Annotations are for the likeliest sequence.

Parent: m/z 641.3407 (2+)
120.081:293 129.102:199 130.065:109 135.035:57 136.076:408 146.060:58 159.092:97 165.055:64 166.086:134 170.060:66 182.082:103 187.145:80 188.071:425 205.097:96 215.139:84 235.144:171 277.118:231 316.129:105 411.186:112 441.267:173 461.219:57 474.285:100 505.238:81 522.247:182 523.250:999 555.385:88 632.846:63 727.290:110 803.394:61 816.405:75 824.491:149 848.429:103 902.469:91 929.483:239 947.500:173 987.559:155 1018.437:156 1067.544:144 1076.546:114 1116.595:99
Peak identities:
- Imm-F, 120.081
- Imm-Y, 136.076
- y_1, 166.086
- a_2, 187.145
- b_2, 215.139
- y_2-H2O, 277.118
- b_5, 555.385
- y_6, 727.290
- b_8, 824.491
- b_9, 987.559
- y_9, 1067.544
- b_10, 1116.595
Possible peptides:
  LTVKLPDGYEF [near certain]
Mods: none
Theoretical neutral mass: 1280.6653 Da
Mass error: +1.2 ppm
Bonds covered: 5 of 10
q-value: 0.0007
Precursor neutral mass: 1280.667 Da

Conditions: Organism: Homo sapiens. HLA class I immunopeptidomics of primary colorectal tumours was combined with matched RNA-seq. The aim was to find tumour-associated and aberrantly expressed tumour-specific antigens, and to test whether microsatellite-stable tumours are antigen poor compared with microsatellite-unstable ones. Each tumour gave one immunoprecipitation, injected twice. Recorded for this sample: material: primary tumor tissue (colon); clinical group: colorectal adenocarcinoma; extract: HLA class I peptides (W6/32 immunoprecipitation). The peptides were analyzed without enzymatic digestion. Mass spectrometer used: Orbitrap Ascend.